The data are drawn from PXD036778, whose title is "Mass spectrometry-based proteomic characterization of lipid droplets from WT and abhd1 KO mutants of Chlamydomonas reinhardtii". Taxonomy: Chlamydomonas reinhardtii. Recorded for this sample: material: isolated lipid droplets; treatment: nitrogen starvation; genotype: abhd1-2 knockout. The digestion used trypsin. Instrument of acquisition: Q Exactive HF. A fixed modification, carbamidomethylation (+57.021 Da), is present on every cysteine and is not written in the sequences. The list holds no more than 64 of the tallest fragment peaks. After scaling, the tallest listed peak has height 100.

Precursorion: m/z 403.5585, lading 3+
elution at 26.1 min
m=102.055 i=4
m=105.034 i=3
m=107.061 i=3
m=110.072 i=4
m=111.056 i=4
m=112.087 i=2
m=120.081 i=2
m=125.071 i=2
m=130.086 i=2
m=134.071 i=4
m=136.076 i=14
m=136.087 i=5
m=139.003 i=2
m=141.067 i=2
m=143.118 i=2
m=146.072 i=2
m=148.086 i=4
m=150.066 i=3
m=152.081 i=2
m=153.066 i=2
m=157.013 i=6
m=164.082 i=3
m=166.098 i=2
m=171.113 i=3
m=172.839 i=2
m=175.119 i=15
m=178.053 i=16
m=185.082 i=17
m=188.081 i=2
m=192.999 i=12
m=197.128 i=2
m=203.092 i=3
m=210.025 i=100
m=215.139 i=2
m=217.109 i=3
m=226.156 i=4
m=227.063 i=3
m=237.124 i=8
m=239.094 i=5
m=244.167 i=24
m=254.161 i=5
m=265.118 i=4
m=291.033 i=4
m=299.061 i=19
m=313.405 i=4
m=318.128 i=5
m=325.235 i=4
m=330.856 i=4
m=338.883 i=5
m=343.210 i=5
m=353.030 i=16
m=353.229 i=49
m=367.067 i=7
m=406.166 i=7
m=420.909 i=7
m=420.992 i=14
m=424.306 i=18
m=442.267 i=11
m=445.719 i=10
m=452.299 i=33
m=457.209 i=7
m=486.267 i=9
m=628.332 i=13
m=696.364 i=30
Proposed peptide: RPVVEDAPTPK
Match probability: 99%
Modifications: none | Molecular formula: C53H89N15O17 | Calculated mass: 1207.6561 Da | Share of listed intensity explained: 34% | Backbone bonds with an ion: 7 of 10 | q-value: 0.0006 | Protein: YdbS-like PH domain-containing protein (CHLRE_08g358540v5, A0A2K3DG80)
Explained peaks: b3 (353.229), b4 (452.299), b6 (696.364), y2 (244.167), a4 (424.306), y6 (628.332), y4 (442.267), b2 (254.161), y2-H2O (226.156), imm E (102.055), a3 (325.235), imm R-NH3 (112.087), y1-NH3 (130.086)